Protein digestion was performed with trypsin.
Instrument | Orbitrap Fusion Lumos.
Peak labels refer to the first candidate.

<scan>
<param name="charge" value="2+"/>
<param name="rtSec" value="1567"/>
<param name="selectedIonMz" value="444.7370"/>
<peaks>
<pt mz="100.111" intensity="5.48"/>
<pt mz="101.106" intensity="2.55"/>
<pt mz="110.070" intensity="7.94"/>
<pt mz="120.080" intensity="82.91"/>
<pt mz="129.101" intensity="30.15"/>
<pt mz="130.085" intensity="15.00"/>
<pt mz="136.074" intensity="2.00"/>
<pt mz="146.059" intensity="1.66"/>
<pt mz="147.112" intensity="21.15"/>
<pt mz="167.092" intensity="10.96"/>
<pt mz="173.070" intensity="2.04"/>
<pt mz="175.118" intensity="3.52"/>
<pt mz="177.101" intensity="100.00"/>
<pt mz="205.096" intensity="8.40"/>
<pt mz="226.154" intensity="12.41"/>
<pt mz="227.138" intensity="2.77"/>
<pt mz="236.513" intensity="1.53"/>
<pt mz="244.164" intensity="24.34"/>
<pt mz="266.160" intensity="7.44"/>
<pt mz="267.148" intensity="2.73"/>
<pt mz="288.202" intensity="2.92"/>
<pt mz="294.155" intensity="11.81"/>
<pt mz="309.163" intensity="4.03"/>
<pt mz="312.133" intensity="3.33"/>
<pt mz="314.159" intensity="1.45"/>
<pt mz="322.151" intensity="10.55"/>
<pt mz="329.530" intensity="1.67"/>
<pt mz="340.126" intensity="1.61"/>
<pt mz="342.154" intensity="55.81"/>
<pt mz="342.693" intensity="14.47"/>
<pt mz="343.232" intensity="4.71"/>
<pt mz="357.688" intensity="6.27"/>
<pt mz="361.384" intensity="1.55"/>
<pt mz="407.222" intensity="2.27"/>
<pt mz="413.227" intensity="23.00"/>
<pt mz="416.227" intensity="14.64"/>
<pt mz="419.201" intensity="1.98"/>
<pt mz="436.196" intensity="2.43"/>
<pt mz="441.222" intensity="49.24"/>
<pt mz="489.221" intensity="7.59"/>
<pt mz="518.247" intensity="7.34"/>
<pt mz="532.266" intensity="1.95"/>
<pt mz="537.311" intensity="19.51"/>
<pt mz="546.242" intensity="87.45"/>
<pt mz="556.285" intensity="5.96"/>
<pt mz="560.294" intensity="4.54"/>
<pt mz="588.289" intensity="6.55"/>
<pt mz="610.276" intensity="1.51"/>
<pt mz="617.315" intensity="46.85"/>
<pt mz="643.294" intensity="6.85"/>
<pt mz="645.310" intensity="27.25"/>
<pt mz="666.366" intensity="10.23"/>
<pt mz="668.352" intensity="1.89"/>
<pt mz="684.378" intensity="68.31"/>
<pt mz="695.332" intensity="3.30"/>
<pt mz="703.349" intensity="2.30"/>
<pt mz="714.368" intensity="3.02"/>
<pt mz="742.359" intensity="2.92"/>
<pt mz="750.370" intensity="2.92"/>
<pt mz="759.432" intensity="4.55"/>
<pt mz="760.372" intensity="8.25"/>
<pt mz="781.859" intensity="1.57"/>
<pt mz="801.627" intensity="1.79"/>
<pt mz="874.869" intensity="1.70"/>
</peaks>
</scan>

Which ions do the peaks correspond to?
147.112 [y1 +K]; 244.164 [y2 +P]; 343.232 [y3 +V]; 537.311 [y4 +H[Carbamidomethyl]]; 684.378 [y5 +F]; 342.693 [y5^2]; 416.227 [y6^2 +F]; 205.096 [b2 +GF]; 546.242 [b4 +FH[Carbamidomethyl]]; 645.310 [b5 +V]; 742.359 [b6 +P]; 129.101 [y1-H2O]; 130.085 [y1-NH3]; 226.154 [y2-H2O]; 227.138 [y2-NH3]; 177.101 [a2]; 518.247 [a4]; 617.315 [a5]; 714.368 [a6]; 266.160 [internal H[Carbamidomethyl]V-CO]; 294.155 [internal H[Carbamidomethyl]V]; 314.159 [internal FH[Carbamidomethyl]-CO]; 342.154 [internal FH[Carbamidomethyl]]; 441.222 [internal FH[Carbamidomethyl]V]; 489.221 [internal FFH[Carbamidomethyl]]; 588.289 [internal FFH[Carbamidomethyl]V]; 101.106 [Imm-K]; 110.070 [Imm-H]; 120.080 [Imm-F]

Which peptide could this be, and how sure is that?
1) GFFH[Carbamidomethyl]VPK | very likely, 90%

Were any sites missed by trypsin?
Zero missed sites.

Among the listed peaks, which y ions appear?
y1, y2, y3, y4, y5 and y6.

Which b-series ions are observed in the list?
b2, b4, b5 and b6.

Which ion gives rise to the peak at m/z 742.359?
The ion b6 accounts for m/z 742.359: the first 6 residues (GFFHVP), charge 1+.